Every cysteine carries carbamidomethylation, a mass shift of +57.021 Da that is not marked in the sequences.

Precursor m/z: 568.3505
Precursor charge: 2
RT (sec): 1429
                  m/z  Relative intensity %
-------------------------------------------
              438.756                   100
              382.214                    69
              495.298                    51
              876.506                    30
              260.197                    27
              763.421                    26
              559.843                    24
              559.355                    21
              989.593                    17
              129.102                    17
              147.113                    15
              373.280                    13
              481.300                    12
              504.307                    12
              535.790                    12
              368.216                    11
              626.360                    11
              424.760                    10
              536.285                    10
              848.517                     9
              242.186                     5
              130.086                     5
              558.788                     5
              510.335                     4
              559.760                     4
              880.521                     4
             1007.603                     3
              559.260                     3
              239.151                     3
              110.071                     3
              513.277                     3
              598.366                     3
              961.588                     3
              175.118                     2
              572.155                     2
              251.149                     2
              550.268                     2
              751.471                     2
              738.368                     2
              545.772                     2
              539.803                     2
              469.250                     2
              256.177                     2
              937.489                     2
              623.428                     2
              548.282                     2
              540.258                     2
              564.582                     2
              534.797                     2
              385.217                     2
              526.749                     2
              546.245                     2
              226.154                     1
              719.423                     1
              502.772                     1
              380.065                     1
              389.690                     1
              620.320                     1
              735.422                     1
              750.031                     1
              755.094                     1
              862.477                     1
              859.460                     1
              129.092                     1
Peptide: VREQLHLLK - 99%
Modified residues: none
Elemental formula: C51H90N16O13
Calculated mass: 1134.6873 Da
Explained intensity: 74%
Marked peaks:
147.11	y1
260.20	y2
373.28	y3
510.34	y4
623.43	y5
751.47	y6
880.52	y7
256.18	b2
385.22	b3
513.28	b4
626.36	b5
763.42	b6
382.21	b6^2+
876.51	b7
438.76	b7^2+
989.59	b8
495.30	b8^2+
129.10	y1-18
130.09	y1-17
242.19	y2-18
239.15	b2-17
598.37	a5
735.42	a6
961.59	a8
559.84	precursor-17^2+
251.15	int LH
110.07	H immonium

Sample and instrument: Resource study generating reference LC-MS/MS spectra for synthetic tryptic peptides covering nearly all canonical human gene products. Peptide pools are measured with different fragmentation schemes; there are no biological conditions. Recorded for this sample: run type: standard. Peptide fragmentation: HCD. Source: synthetic peptides.